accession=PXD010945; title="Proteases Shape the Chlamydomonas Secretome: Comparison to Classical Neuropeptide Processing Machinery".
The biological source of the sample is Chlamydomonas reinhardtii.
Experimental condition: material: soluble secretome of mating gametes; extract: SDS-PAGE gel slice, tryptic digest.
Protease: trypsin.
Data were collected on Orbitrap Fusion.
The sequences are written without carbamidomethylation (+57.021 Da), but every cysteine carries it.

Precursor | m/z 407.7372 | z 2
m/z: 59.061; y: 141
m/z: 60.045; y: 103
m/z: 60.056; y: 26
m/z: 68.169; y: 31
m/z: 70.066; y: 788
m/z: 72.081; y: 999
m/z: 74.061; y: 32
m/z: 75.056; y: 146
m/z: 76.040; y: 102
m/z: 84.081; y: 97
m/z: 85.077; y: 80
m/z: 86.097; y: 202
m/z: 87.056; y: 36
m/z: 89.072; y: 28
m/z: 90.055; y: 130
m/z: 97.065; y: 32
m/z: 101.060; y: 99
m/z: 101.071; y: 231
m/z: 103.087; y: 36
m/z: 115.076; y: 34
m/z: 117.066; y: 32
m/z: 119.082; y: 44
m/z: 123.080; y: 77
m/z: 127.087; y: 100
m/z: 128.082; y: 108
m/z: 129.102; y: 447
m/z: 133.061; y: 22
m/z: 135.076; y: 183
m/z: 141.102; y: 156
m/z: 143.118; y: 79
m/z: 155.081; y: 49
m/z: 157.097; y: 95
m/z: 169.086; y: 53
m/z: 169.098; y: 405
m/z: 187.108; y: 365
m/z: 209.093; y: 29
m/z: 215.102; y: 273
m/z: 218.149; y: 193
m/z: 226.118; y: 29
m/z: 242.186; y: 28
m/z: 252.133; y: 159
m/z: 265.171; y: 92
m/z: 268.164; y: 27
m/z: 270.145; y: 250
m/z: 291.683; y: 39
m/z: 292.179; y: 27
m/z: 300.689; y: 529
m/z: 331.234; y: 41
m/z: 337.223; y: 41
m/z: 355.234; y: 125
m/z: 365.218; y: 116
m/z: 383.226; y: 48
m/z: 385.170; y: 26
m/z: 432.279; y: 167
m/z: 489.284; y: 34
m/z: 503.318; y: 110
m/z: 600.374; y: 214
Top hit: VDPATIKA (firm, 99%)
Formula: C36H63N9O12 | Precursor mass error: +0.3 ppm | Backbone bonds with an ion: 6 of 7 | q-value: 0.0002 | Protein match: NADH:flavin oxidoreductase/NADH oxidase N-terminal domain-containing protein (CHLRE_17g727300v5, A8J6R7) | Organism: Chlamydomonas reinhardtii | Measured neutral mass: 813.460 Da
Peak labels:
- 70.066: imm P
- 72.081: imm V
- 74.061: imm T
- 84.081: imm K-NH3
- 86.097: imm L/I
- 90.055: y1
- 141.102: internal PA-CO
- 169.098: internal PA
- 187.108: a2
- 215.102: b2
- 218.149: y2
- 242.186: internal IK
- 252.133: internal PAT-H2O
- 270.145: internal PAT
- 291.683: y6-H2O++
- 292.179: y6-NH3++
- 300.689: y6++
- 331.234: y3
- 383.226: internal PATI
- 385.170: internal DPAT
- 432.279: y4
- 503.318: y5
- 600.374: y6